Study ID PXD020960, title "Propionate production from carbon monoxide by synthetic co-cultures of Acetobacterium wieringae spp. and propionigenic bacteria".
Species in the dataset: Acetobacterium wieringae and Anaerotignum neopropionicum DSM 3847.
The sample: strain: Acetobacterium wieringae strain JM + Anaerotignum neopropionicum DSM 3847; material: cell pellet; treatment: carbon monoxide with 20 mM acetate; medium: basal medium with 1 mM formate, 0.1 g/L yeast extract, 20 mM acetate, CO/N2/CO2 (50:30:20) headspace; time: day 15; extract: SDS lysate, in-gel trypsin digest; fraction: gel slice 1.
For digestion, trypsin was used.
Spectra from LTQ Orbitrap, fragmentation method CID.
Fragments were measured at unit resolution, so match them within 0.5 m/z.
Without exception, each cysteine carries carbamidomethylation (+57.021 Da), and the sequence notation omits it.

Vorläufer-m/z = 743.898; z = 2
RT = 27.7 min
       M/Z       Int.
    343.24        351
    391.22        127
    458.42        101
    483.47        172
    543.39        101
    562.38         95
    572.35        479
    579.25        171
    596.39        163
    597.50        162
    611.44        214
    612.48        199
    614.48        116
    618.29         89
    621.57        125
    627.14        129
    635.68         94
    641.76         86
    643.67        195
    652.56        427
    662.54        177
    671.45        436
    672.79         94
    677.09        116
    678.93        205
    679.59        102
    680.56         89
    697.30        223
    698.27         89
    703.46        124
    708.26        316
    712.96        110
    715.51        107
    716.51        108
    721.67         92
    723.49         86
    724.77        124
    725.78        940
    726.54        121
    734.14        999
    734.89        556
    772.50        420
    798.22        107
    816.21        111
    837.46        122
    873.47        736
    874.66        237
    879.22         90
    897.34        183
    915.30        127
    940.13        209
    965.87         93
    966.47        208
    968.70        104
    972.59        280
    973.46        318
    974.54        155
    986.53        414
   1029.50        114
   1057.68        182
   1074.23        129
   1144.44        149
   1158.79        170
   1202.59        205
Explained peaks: {"343.24": "y3", "458.42": "y4", "572.35": "y5", "596.39": "b6-H2O", "614.48": "b6", "671.45": "y6", "715.51": "b7", "734.89": "parent-H2O²⁺", "772.50": "y7", "873.47": "y8", "874.66": "y8 M+1", "986.53": "y9", "1057.68": "y10", "1158.79": "y11"}
Candidate peptides:
- TNLTALTTVNDPAR: 0.99
Cleavages seen: 9 of 13
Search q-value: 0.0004
Source protein: 3-oxoacyl-[acyl-carrier-protein] synthase 2 (fabF, A0ABY6H959)
Precursor neutral mass: 1485.781 Da
Residues the ladder does not order: T1-L3, P12-R14